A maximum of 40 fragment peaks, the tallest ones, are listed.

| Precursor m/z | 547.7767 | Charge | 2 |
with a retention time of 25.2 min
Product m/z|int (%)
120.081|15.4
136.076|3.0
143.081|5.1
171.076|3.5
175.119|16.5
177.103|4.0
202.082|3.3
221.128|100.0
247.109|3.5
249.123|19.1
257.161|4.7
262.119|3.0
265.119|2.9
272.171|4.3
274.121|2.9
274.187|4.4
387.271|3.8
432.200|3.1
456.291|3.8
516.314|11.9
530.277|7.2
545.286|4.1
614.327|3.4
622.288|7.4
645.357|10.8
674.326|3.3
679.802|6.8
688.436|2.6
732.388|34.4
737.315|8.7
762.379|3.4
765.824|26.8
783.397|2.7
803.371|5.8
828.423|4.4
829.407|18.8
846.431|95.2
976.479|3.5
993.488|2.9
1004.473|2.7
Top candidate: TFNSEEIVR [0.99]
Formula: C47H75N13O17 | Monoisotopic mass: 1093.5404 Da | Error: -1.4 ppm | Share of listed intensity explained: 74% | Bonds covered: 7 of 8 | Protein: Ectonucleotide pyrophosphatase/phosphodiesterase family member 3 (Enpp3, P97675) | Observed mass: 1093.539 Da | Termini: one end was not made by the enzyme | Residues the ladder does not order: T1-F2
Explained peaks:
221.128: a2
846.431: y7
732.388: y6
249.123: b2
829.407: y7-17
175.119: y1
120.081: F immonium
516.314: y4
645.357: y5
257.161: y2-17
274.187: y2
828.423: y7-18
387.271: y3
976.479: y8-17
202.082: internal NS
262.119: internal FN

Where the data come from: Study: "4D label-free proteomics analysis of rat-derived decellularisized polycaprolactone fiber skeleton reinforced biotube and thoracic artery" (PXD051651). Biological source: Rattus norvegicus. Sample conditions: material: decellularized polycaprolactone fiber reinforced biotube. The sample was digested using trypsin. Spectra were recorded on Orbitrap Fusion using HCD fragmentation.